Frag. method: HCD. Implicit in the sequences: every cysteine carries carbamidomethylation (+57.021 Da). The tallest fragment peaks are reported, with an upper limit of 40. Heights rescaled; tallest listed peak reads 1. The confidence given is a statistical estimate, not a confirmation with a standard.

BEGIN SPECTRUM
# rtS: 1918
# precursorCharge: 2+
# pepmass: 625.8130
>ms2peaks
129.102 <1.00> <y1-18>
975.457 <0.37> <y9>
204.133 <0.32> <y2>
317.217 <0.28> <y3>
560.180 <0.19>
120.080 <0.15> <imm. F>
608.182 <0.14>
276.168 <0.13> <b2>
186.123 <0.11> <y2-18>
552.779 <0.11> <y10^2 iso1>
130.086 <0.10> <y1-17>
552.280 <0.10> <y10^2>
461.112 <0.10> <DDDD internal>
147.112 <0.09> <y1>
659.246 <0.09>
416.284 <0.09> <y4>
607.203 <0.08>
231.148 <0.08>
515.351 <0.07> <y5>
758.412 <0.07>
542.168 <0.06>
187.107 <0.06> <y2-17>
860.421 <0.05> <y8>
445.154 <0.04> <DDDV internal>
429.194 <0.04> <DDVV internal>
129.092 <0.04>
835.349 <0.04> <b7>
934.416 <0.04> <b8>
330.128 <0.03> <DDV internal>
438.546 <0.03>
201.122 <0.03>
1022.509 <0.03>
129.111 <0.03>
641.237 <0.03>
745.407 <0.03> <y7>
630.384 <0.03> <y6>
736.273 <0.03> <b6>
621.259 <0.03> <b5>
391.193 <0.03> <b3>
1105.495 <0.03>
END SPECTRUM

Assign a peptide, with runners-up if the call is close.
FKDDDDVVIGK (firm)

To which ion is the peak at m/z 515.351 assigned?
Assignment for m/z 515.351: y5, i.e. the last 5 residues (VVIGK), charge 1+.

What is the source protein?
Actin-related protein 2/3 complex subunit 2 (ARPC2, O15144), residues 169 to 179.